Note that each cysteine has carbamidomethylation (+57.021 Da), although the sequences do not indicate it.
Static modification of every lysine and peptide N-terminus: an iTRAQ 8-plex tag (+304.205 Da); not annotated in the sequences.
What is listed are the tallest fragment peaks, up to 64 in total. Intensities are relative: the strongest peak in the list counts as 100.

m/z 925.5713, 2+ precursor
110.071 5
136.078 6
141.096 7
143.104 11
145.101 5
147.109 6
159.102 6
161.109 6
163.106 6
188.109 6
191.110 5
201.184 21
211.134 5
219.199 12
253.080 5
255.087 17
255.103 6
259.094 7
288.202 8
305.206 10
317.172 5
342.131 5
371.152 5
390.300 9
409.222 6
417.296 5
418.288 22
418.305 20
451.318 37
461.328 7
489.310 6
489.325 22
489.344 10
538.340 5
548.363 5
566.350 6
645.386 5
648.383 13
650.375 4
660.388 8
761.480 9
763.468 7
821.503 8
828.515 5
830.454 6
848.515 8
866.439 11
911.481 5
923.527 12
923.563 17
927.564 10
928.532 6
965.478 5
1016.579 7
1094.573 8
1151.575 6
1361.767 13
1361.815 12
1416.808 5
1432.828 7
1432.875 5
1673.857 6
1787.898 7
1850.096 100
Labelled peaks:
- 451.318: y1 +K
- 566.350: y2 +D
- 923.563: y5 +PIF
- 1361.815: y9
- 1432.828: y10 +A
- 418.305: b1 +L
- 489.325: b2 +A
- 828.515: b5 +PEL
- 927.564: b6 +V
- 390.300: a1
Best hit: LAPELVPIFDK, firm, 99%
PTMs: only the fixed ones
Molecular formula: C74[13C]14H144N18[15N]2O22
Matched intensity: 22%
Observed mass: 1849.128 Da

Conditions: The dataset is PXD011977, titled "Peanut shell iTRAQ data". The analysed material came from Arachis hypogaea. The sample: run type: fraction series; material: shell; extract: high-pH reversed-phase peptide fraction; itraq channels: mixed treatment conditions. Proteolysis: trypsin. The instrument was TripleTOF 5600.